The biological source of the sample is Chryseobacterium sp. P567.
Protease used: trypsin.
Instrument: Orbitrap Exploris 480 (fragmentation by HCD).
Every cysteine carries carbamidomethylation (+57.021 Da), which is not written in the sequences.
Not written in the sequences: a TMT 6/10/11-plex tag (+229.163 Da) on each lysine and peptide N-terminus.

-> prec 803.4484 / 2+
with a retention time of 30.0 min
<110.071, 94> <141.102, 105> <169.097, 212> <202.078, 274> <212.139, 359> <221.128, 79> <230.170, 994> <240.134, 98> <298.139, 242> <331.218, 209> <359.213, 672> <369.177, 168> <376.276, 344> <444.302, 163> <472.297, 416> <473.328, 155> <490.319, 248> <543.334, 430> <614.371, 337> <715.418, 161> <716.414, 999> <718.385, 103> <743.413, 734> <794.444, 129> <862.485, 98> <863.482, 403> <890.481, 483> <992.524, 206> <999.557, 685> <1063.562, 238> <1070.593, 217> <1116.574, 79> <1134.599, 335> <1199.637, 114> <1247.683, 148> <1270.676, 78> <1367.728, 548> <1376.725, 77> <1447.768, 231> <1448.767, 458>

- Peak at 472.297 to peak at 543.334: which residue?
  Observed difference: 71.037. Matching residue: alanine (A). Residue mass: 71.037.

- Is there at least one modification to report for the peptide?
  No, there is none to report.

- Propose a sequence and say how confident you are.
  EIAAEFPENK, 0.99

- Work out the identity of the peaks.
  m/z 230.170: cleaved tag
m/z 331.218: a1
m/z 359.213: b1
m/z 376.276: y1
m/z 444.302: a2
m/z 472.297: b2
m/z 490.319: y2
m/z 543.334: b3
m/z 614.371: b4
m/z 715.418: a5
m/z 716.414: y4
m/z 743.413: b5
m/z 794.444: prec-H2O²⁺
m/z 862.485: a6
m/z 863.482: y5
m/z 890.481: b6
m/z 992.524: y6
m/z 1063.562: y7
m/z 1116.574: b8
m/z 1134.599: y8
m/z 1247.683: y9

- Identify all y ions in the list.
  y1, y2, y4, y5, y6, y7, y8 and y9.

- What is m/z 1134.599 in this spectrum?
  m/z 1134.599 is y8: the last 8 residues (AAEFPENK), charge 1+.

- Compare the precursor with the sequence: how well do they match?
  That is an error of +0.4 ppm, since the calculated m/z is 803.4481.